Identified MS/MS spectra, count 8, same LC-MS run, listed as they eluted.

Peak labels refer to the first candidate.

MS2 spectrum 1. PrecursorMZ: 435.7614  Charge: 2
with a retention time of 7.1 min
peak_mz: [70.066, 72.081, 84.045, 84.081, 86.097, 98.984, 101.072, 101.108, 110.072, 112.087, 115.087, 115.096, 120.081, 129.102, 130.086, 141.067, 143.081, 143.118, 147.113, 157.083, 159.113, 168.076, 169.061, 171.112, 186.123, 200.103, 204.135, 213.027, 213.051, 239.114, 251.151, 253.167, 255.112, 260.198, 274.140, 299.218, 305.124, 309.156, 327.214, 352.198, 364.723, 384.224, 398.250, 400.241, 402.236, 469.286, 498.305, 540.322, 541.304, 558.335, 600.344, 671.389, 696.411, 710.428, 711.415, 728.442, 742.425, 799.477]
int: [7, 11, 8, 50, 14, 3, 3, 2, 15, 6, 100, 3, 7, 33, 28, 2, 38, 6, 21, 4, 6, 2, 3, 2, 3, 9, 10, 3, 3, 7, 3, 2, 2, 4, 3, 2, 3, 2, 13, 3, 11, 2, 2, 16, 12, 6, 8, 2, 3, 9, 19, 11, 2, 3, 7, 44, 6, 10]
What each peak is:
| m/z | ion |
|---|---|
| 70.066 | imm P |
| 84.081 | imm K-NH3 |
| 86.097 | imm L/I |
| 101.108 | imm K |
| 112.087 | imm R-NH3 |
| 115.087 | a2 |
| 129.102 | y1-H2O |
| 130.086 | y1-NH3 |
| 143.081 | b2 |
| 143.118 | int GL-CO |
| 147.113 | y1 |
| 171.112 | int GL |
| 186.123 | y2-H2O |
| 200.103 | b3 |
| 204.135 | y2 |
| 327.214 | int GLR |
| 364.723 | y7++ |
| 384.224 | y4-H2O |
| 398.250 | int AGLR |
| 400.241 | y8++ |
| 402.236 | y4 |
| 469.286 | b5 |
| 540.322 | y5-H2O |
| 541.304 | y5-NH3 |
| 558.335 | y5 |
| 710.428 | y7-H2O |
| 711.415 | y7-NH3 |
| 728.442 | y7 |
| 799.477 | y8 |
Proposed sequence: AAGLRPTGK
Confidence: firm, 99%
Calculated mass: 869.5083 Da; Matched intensity: 76%; Bond coverage: 7 of 8; Precursor neutral mass: 869.508 Da; Order taken from the database: P6-T7

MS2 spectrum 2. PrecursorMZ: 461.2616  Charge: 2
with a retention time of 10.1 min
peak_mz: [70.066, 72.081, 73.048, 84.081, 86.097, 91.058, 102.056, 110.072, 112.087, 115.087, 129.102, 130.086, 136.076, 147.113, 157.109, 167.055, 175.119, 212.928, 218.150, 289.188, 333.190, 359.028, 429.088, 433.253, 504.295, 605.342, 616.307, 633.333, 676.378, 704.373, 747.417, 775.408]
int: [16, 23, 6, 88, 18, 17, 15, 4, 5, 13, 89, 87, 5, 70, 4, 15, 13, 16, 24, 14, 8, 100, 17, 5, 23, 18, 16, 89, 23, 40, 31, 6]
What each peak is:
| m/z | ion |
|---|---|
| 84.081 | imm K-NH3 |
| 86.097 | imm L/I |
| 102.056 | imm E |
| 112.087 | imm R-NH3 |
| 129.102 | y1-H2O |
| 130.086 | y1-NH3 |
| 136.076 | imm Y |
| 147.113 | y1 |
| 218.150 | y2 |
| 289.188 | y3 |
| 433.253 | b3 |
| 504.295 | b4 |
| 605.342 | a5 |
| 616.307 | b5-NH3 |
| 633.333 | b5 |
| 676.378 | a6 |
| 704.373 | b6 |
| 747.417 | a7 |
| 775.408 | b7 |
Proposed sequence: RLYAEAAK
Confidence: firm, 99%
Calculated mass: 920.5080 Da; Matched intensity: 73%; Bond coverage: 5 of 7; Precursor neutral mass: 920.509 Da; Order taken from the database: R1-Y3

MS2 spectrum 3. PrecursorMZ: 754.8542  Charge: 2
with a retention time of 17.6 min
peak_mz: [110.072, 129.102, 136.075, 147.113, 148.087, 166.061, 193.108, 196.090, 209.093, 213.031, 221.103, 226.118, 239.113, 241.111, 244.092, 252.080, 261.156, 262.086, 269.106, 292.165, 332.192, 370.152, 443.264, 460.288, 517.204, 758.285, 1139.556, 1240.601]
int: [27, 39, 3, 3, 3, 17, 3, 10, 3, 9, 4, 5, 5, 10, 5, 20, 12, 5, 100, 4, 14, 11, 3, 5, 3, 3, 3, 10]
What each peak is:
| m/z | ion |
|---|---|
| 110.072 | imm H |
| 129.102 | y1-H2O |
| 136.075 | imm Y |
| 147.113 | y1 |
| 221.103 | int HT-H2O |
| 239.113 | int HT |
| 241.111 | a2 |
| 244.092 | int DQ |
| 261.156 | y2 |
| 262.086 | int TC(+57.02) |
| 269.106 | b2 |
| 292.165 | int YK |
| 332.192 | y3 |
| 370.152 | b3 |
| 443.264 | y4-NH3 |
| 460.288 | y4 |
| 517.204 | int C(+57.02)LDQ |
| 1139.556 | y9 |
| 1240.601 | y10 |
Proposed sequence: MHTC(+57.02)LDQYKANK
Confidence: firm, 99%
Calculated mass: 1507.6912 Da; Matched intensity: 78%; Bond coverage: 6 of 11; Precursor neutral mass: 1507.694 Da; Order taken from the database: M1-H2, C4-Y8

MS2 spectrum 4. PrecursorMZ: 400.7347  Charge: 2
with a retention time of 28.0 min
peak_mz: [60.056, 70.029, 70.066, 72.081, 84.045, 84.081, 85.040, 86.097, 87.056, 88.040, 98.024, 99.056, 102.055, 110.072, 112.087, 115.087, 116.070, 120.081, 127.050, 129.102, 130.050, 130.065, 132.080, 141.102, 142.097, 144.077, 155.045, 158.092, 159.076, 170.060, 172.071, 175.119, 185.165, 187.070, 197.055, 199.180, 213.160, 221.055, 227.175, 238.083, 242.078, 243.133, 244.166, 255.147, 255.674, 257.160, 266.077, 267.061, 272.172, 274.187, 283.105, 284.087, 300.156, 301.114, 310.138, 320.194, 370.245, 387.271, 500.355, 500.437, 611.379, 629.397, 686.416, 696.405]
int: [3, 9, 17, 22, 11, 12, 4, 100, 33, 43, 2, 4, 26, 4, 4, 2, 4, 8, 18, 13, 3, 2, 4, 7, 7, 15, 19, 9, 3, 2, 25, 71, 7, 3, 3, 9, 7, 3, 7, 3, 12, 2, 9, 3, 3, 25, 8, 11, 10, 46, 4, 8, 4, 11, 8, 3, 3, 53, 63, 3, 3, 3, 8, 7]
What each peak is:
| m/z | ion |
|---|---|
| 72.081 | imm V |
| 84.045 | imm E-H2O |
| 86.097 | imm L/I |
| 87.056 | a1 |
| 102.055 | imm E |
| 112.087 | imm R-NH3 |
| 144.077 | a2 |
| 155.045 | b2-NH3 |
| 158.092 | y1-NH3 |
| 159.076 | int GE-CO |
| 172.071 | b2 |
| 175.119 | y1 |
| 185.165 | int IV-CO |
| 187.070 | int GE |
| 199.180 | int LI-CO |
| 213.160 | int IV |
| 227.175 | int LI |
| 243.133 | int EL |
| 257.160 | y2-NH3 |
| 274.187 | y2 |
| 283.105 | b3-H2O |
| 284.087 | b3-NH3 |
| 300.156 | int GEL |
| 301.114 | b3 |
| 370.245 | y3-NH3 |
| 387.271 | y3 |
| 500.355 | y4 |
| 629.397 | y5 |
| 686.416 | y6 |
Proposed sequence: NGELIVR
Confidence: good, 95%
Calculated mass: 799.4552 Da; Matched intensity: 70%; Bond coverage: 6 of 6; Precursor neutral mass: 799.455 Da; Order taken from the database: none

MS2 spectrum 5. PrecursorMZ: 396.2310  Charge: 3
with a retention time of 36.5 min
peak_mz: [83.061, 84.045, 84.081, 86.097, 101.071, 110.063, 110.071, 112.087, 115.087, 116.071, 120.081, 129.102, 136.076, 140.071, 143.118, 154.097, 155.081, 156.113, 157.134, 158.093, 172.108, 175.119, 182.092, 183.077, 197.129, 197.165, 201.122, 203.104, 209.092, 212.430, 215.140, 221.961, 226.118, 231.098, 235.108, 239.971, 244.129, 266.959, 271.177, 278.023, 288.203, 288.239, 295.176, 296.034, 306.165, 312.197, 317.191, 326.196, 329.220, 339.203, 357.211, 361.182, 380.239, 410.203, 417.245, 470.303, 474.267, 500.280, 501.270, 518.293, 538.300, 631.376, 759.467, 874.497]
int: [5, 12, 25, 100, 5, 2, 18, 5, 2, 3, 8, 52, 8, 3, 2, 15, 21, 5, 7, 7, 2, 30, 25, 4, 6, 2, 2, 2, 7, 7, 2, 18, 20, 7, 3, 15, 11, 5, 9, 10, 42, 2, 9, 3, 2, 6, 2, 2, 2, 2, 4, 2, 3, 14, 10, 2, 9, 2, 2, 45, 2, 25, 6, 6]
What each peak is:
| m/z | ion |
|---|---|
| 84.045 | imm E-H2O |
| 84.081 | imm K-NH3 |
| 86.097 | imm L/I |
| 101.071 | a1 |
| 112.087 | imm R-NH3 |
| 158.093 | y1-NH3 |
| 172.108 | a2 |
| 175.119 | y1 |
| 182.092 | b2-H2O |
| 183.077 | b2-NH3 |
| 197.129 | int IT-H2O |
| 203.104 | int TE-CO |
| 215.140 | int IT |
| 231.098 | int TE |
| 244.129 | int DK |
| 271.177 | y2-NH3 |
| 288.203 | y2 |
| 295.176 | b3-H2O |
| 326.196 | b6-H2O++ |
| 357.211 | int IDK |
| 380.239 | y6++ |
| 410.203 | b4-H2O |
| 417.245 | y3 |
| 500.280 | y4-H2O |
| 501.270 | y4-NH3 |
| 518.293 | y4 |
| 538.300 | b5-H2O |
| 631.376 | y5 |
| 759.467 | y6 |
| 874.497 | y7 |
Proposed sequence: QAIDKITELR
Confidence: firm, 99%
Calculated mass: 1185.6717 Da; Matched intensity: 61%; Bond coverage: 7 of 9; Precursor neutral mass: 1185.671 Da; Order taken from the database: Q1-I3

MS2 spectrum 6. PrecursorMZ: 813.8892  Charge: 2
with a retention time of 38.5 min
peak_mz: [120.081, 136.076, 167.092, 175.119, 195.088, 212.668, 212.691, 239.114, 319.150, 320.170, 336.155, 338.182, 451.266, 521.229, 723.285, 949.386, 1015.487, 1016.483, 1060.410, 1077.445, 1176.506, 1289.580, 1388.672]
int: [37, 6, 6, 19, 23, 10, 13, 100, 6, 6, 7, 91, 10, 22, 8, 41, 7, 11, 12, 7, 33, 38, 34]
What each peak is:
| m/z | ion |
|---|---|
| 175.119 | y1 |
| 239.114 | b2 |
| 320.170 | b3-H2O |
| 338.182 | b3 |
| 451.266 | b4 |
| 521.229 | y3 |
| 723.285 | y5 |
| 949.386 | y7 |
| 1060.410 | y8-NH3 |
| 1077.445 | y8 |
| 1176.506 | y9 |
| 1289.580 | y10 |
| 1388.672 | y11 |
Proposed sequence: THVIVQPESDWC(+57.02)R
Confidence: firm, 99%
Calculated mass: 1625.7620 Da; Matched intensity: 77%; Bond coverage: 8 of 12; Precursor neutral mass: 1625.764 Da; Order taken from the database: T1-H2, P7-E8, S9-D10, W11-C12

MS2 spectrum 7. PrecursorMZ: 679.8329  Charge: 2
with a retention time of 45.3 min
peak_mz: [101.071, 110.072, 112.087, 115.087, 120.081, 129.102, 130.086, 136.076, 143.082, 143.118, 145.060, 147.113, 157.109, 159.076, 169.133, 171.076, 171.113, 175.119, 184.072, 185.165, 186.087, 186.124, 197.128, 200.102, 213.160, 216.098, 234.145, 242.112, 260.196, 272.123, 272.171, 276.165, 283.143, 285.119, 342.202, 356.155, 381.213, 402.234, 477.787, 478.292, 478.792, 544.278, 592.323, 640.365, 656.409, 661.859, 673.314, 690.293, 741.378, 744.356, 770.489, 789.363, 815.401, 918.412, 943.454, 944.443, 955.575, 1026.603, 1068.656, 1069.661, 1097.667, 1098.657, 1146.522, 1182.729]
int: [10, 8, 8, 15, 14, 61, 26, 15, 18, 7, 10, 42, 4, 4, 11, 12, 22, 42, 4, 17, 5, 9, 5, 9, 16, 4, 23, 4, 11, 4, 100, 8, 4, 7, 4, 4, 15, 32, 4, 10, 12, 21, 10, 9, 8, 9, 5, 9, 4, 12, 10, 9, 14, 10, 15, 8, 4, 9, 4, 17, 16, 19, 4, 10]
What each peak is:
| m/z | ion |
|---|---|
| 120.081 | imm F |
| 129.102 | y1-H2O |
| 130.086 | y1-NH3 |
| 136.076 | imm Y |
| 143.118 | a2 |
| 147.113 | y1 |
| 171.113 | b2 |
| 200.102 | int GAA |
| 216.098 | int GTG |
| 234.145 | y2 |
| 272.123 | int AAE |
| 381.213 | y3 |
| 544.278 | b7 |
| 673.314 | y5 |
| 744.356 | y6 |
| 943.454 | y9 |
Proposed sequence: LGSGTGAAAEYFSK
Confidence: firm, 99%
Calculated mass: 1357.6514 Da; Matched intensity: 33%; Bond coverage: 8 of 13; Precursor neutral mass: 1357.651 Da; Order taken from the database: L1-G2, S3-T5, G6-A7, E10-Y11

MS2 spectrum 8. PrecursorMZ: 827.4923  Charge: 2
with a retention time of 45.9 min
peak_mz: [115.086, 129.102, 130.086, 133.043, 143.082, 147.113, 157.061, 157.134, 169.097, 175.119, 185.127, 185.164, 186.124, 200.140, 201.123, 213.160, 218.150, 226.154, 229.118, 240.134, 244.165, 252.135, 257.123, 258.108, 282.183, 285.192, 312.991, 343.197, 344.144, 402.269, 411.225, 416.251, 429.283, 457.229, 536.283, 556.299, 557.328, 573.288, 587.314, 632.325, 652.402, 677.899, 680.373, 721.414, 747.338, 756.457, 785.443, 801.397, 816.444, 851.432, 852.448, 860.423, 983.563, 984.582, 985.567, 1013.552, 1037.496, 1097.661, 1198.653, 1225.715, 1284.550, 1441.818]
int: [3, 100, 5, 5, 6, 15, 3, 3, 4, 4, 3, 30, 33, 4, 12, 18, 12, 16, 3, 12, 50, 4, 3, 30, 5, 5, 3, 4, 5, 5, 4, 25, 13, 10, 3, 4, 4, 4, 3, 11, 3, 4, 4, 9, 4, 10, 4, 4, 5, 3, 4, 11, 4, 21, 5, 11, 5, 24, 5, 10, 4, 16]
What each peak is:
| m/z | ion |
|---|---|
| 129.102 | y1-H2O |
| 130.086 | y1-NH3 |
| 147.113 | y1 |
| 185.164 | a2 |
| 213.160 | b2 |
| 226.154 | y2-H2O |
| 244.165 | y2 |
| 282.183 | b3-H2O |
| 285.192 | int VGK |
| 344.144 | int DID |
| 411.225 | b4-H2O |
| 429.283 | y4 |
| 457.229 | int LDID |
| 557.328 | b5 |
| 652.402 | b6-H2O |
| 677.899 | y12++ |
| 721.414 | y13++ |
| 756.457 | y7 |
| 785.443 | b7 |
| 984.582 | y9 |
| 1013.552 | b9 |
| 1097.661 | y10 |
| 1225.715 | b11 |
| 1441.818 | y13 |
Proposed sequence: IVSEKLDIDLVGKPK
Confidence: firm, 99%
Calculated mass: 1652.9713 Da; Matched intensity: 60%; Bond coverage: 10 of 14; Precursor neutral mass: 1652.970 Da; Order taken from the database: I1-V2, E4-K5, L10-V11, G12-K13

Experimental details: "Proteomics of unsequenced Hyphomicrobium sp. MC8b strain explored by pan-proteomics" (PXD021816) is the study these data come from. Sample source (organism): Hyphomicrobium sp. MC8b. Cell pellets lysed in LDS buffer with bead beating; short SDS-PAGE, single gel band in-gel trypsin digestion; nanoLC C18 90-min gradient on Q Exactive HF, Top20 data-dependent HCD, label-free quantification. Experimental condition: strain: MC8b; material: cells; medium: mineral minimal medium; time: exponential phase; genome: PRJEB40967. The proteins had been digested by trypsin. The experiment used Q Exactive HF as its mass spectrometer.